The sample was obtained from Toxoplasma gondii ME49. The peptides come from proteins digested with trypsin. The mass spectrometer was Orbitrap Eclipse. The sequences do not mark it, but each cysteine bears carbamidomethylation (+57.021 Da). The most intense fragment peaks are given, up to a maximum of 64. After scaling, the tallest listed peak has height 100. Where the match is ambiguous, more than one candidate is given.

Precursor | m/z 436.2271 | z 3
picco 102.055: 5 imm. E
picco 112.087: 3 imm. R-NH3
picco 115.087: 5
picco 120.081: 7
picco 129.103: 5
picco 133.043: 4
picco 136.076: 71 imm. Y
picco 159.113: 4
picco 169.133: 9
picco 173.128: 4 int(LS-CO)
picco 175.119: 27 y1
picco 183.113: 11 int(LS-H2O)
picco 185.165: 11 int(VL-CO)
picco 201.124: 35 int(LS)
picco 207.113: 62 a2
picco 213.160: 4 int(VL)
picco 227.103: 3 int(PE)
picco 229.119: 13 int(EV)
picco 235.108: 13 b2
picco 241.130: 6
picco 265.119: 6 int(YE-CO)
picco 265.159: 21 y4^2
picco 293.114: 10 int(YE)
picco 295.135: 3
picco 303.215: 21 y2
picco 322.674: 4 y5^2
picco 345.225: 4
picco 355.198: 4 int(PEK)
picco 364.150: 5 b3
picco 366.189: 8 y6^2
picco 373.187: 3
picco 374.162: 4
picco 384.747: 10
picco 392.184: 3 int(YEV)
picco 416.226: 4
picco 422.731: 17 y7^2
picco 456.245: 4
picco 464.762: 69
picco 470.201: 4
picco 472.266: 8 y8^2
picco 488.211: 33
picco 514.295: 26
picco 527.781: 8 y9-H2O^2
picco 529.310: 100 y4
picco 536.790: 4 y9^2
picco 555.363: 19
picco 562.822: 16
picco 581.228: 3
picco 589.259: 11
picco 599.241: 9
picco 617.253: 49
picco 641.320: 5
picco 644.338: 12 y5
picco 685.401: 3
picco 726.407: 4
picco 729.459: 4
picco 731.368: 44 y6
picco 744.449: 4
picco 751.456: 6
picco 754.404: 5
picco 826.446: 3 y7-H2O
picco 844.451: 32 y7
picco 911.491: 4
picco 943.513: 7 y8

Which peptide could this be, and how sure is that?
{"AYEVLSDPEKR": "99%"}

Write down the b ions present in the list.
b2 and b3.

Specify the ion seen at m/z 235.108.
m/z 235.108 is b2: the first 2 residues (AY), charge 1+.